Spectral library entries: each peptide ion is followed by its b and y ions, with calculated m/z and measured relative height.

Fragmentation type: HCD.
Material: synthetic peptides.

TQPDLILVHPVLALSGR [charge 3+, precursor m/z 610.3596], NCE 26
230.114   29 b2
406.753   2 y8 2+
475.283   2 y9 2+
581.359   4 y11 2+
637.901   4 y12 2+
694.443   6 y13 2+
751.956   3 y14 2+
800.483   100 y15 2+
812.499   10 y8
949.558   8 y9
1048.626   3 y10
1161.710   2 y11

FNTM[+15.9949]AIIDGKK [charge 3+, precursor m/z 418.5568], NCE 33
147.113   25 y1
166.618   5 y3 2+
224.132   3 y4 2+
262.119   17 b2
275.208   11 y2
280.674   7 y5 2+
332.229   70 y3
337.216   2 y6 2+
363.166   13 b3
446.252   4 y8 2+
447.256   91 y4
496.776   4 y9 2+
510.202   20 b4
553.797   2 y10 2+
560.340   100 y5
581.239   21 b5
673.424   19 y6
694.323   3 b6
744.461   30 y7
891.497   6 y8

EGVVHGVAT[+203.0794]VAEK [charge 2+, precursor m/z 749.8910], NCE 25
147.113   1 y1
286.140   3 b3
385.208   1 b4
522.267   5 b5
557.791   5 y9 2+
607.325   3 y10 2+
678.357   1 b7
749.394   3 b8
750.388   100 y5
821.425   1 y6
977.515   5 y8
1114.574   3 y9

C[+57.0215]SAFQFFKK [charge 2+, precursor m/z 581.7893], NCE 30
147.113   55 y1
248.070   49 b2
275.208   35 y2
319.107   58 b3
422.276   23 y3
422.739   6 y6 2+
458.258   15 y7 2+
466.175   12 b4
501.774   14 y8 2+
569.345   38 y4
594.234   10 b5
697.403   33 y5
741.302   4 b6
844.472   69 y6
915.509   100 y7
1002.541   38 y8

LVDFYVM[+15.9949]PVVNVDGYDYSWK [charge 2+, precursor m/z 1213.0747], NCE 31
147.113   10 y1
213.160   25 b2
328.187   82 b3
333.192   21 y2
420.224   29 y3
475.255   26 b4
583.287   38 y4
638.318   65 b5
698.314   28 y5
737.387   32 b6
771.367   20 y13 2+
844.885   5 y14 2+
861.378   9 y6
884.422   20 b7
918.399   75 y7
1033.426   36 y8
1080.543   3 b9
1132.495   13 y9
1246.537   52 y10
1345.606   30 y11
1444.674   4 y12
1541.727   100 y13
1688.762   14 y14

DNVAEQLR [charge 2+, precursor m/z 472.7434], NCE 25
175.119   5 y1
230.077   77 b2
288.203   4 y2
329.146   20 b3
358.208   5 y6 2+
400.183   3 b4
416.262   11 y3
545.304   45 y4
616.341   100 y5
715.410   28 y6

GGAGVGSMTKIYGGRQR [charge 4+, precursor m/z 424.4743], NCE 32
115.050   9 b2
175.119   11 y1
186.087   7 b3
243.109   5 b4
303.178   1 y2
360.209   2 y9 3+
368.696   7 y6 2+
403.889   4 y10 3+
425.238   20 y7 2+
432.900   12 y11 3+
451.907   44 y12 3+
484.930   13 y13 3+
489.286   15 y8 2+
503.937   20 y14 3+
527.616   2 y15 3+
539.809   33 y9 2+
573.322   2 y5
605.330   18 y10 2+
648.846   15 y11 2+
677.356   100 y12 2+
726.891   2 y13 2+
736.385   2 y6
755.401   3 y14 2+